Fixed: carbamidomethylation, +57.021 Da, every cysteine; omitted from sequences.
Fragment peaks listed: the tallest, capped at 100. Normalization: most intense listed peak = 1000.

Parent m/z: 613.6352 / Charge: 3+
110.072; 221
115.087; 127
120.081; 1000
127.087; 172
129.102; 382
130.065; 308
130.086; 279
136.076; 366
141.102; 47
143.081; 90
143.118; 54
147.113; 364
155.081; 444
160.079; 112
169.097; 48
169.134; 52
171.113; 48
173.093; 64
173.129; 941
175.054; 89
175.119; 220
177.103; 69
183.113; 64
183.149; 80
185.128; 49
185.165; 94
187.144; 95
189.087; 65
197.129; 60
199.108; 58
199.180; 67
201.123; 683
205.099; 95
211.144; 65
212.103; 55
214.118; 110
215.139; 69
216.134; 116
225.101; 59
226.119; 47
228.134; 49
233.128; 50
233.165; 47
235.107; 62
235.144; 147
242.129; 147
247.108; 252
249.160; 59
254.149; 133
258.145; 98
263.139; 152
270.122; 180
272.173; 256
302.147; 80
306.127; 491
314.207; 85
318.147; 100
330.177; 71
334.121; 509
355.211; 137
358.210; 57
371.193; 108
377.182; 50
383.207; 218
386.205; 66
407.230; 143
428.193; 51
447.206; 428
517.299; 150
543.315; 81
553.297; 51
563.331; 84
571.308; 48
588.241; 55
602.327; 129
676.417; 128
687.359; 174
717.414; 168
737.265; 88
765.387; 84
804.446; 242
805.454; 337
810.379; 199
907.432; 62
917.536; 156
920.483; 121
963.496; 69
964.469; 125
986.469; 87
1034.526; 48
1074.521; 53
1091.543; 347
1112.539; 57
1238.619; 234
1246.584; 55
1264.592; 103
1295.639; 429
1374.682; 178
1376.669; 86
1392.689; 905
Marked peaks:
y1 +K 147.113
y3 +PY 407.230
y4 +R 563.331
y5 +L 676.417
y6 +E 805.454
y7 +D 920.483
y8 +N 1034.526
y9 +G 1091.543
y10 +F 1238.619
y11 +G 1295.639
y12 +P 1392.689
b2 +M(ox)W 334.121
b3 +I 447.206
y1-H2O 129.102
y1-NH3 130.086
y9-NH3 1074.521
y12-H2O 1374.682
b2-CH4SO 270.122
b3-CH4SO 383.207
a2 306.127
int(PGF) 302.147
int(PGFGND) 588.241
imm F 120.081
imm Y 136.076
Best hit: M(ox)WIPGFGNDELRPYK 90% or MW(ox)IPGFGNDELRPYK 10%
The peaks do not settle the modification site.
Modifications: oxidation on M1
Calculated mass: 1837.8821 Da
Precursor error: +0.9 ppm
Share of listed intensity explained: 44%
Backbone bonds with an ion: 12 of 14
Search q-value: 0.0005
Residues the ladder does not order: M1-W2, P13-Y14

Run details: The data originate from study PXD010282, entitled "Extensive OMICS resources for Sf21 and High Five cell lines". Species in the dataset: Spodoptera frugiperda and Trichoplusia ni. Recorded for this sample: strain: Sf21; material: cells; extract: tryptic peptides, high pH reversed-phase prefractionated; method: MaxQuant Andromeda peak list, HCD FTMS. The sample was digested using trypsin. Note that fragments of known charge are reported as if singly charged.